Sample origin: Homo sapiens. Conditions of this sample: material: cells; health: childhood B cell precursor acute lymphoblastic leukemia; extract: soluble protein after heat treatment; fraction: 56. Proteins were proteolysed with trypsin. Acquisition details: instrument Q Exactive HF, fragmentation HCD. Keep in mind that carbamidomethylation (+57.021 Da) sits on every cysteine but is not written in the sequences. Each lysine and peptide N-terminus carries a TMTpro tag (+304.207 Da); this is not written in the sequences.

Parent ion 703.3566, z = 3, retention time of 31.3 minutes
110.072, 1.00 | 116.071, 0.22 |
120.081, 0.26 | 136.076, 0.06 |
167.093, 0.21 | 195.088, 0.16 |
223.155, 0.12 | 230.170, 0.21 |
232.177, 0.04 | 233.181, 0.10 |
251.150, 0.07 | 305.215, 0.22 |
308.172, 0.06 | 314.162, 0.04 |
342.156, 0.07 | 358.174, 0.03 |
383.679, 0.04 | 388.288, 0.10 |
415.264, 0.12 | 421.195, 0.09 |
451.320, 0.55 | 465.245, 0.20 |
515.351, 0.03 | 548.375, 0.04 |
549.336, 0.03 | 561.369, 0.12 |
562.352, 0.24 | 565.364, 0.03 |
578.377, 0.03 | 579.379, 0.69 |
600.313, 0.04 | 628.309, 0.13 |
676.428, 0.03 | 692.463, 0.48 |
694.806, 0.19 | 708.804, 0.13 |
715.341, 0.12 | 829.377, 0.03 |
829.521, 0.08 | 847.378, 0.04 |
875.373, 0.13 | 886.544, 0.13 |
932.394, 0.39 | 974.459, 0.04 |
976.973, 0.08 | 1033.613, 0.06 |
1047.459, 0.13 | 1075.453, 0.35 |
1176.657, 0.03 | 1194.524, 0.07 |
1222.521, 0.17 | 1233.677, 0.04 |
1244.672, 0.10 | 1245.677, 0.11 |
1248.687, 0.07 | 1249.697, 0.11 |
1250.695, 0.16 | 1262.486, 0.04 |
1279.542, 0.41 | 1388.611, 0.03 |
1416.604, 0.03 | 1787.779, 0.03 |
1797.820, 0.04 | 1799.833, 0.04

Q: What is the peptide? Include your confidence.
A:
#1 CYSCGE(me)FGHIQK [very likely]

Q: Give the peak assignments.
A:
451.320 y1+
579.379 y2+
692.463 y3+
829.521 y4+
415.264 y4++
886.544 y5+
1033.613 y6+
465.245 b1+
628.309 b2+
715.341 b3+
875.373 b4+
932.394 b5+
1075.453 b6+
1222.521 b7+
1279.542 b8+
1416.604 b9+
708.804 b9++
829.377 b11++
561.369 y2-H2O+
562.352 y2-NH3+
600.313 a2+
847.378 a4+
1047.459 a6+
1194.524 a7+
1388.611 a9+
167.093 int(GH-CO)
195.088 int(GH)
223.155 int(HI-CO)
251.150 int(HI)
308.172 int(GHI)
342.156 int(FGH)
110.072 immonium H
120.081 immonium F
136.076 immonium Y
305.215 intact tag

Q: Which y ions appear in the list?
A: y1, y2, y3, y4, y5 and y6.

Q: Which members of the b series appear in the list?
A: b1, b2, b3, b4, b5, b6, b7, b8, b9 and b11.

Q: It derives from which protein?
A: CCHC-type zinc finger nucleic acid binding protein (CNBP, P62633), residues 119 to 130.

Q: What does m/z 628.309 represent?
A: That peak, m/z 628.309, is b2+: the first 2 residues (CY), charge 1+.